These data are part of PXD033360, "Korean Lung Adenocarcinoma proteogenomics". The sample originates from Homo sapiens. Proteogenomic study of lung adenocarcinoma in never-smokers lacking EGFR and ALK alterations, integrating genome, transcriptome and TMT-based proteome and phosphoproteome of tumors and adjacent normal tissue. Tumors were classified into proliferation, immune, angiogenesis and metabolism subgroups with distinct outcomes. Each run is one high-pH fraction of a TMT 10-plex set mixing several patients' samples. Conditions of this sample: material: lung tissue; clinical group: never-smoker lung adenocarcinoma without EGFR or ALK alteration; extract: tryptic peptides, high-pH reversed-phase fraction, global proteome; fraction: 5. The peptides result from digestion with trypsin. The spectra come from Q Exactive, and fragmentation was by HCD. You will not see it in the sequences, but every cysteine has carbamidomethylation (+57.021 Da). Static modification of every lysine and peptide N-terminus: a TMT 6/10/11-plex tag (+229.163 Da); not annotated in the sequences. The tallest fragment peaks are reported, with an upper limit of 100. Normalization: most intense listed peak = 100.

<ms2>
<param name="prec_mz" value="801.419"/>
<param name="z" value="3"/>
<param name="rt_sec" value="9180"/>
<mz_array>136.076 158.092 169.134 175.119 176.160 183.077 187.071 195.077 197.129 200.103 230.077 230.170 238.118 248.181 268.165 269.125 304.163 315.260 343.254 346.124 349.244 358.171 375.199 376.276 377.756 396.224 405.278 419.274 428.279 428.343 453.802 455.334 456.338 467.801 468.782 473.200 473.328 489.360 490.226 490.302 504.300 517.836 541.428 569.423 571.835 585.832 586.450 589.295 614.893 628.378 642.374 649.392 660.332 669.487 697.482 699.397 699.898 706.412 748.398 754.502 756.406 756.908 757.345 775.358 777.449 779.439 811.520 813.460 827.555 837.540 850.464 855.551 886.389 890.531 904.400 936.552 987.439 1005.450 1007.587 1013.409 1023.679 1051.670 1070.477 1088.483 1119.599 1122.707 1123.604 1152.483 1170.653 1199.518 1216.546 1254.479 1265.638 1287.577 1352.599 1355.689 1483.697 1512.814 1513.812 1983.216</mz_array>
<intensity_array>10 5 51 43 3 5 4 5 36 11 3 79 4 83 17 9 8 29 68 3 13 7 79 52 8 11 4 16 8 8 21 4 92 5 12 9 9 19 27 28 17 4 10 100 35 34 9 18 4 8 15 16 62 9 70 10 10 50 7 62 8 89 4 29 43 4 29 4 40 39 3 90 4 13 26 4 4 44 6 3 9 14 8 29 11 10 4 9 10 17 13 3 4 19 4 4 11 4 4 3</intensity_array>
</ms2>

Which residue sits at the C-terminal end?
R, that is, arginine.

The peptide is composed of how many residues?
A total of 20 residues.

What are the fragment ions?
175.12 y1; 304.16 y2; 375.20 y3; 490.23 y4; 589.30 y5; 660.33 y6; 775.36 y7; 904.40 y8; 1005.45 y9; 1152.48 y10; 343.25 b1; 456.34 b2; 569.42 b3; 697.48 b4; 754.50 b5; 855.55 b6; 1051.67 b8; 1122.71 b9; 158.09 y1-NH3; 358.17 y3-NH3; 473.20 y4-NH3; 757.35 y7-H2O; 886.39 y8-H2O; 987.44 y9-H2O; 1088.48 y10-CH4SO; 1216.55 y11-CH4SO; 1287.58 y12-CH4SO; 1483.70 y14-CH4SO; 837.54 b6-H2O; 315.26 a1; 428.34 a2; 541.43 a3; 669.49 a4; 827.56 a6; 1023.68 a8; 169.13 int. PV-CO; 187.07 int. DA; 197.13 int. PV; 200.10 int. AQ; 268.17 int. PVA; 346.12 int. TED; 396.22 int. PVAQ; 230.17 cleaved tag

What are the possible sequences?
{"ILLQGTPVAQM[Oxidation]TEDAVDAER": "99%"}

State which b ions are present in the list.
b1, b2, b3, b4, b5, b6, b8 and b9.

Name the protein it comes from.
Complement C3 (C3, P01024), residues 980 to 999.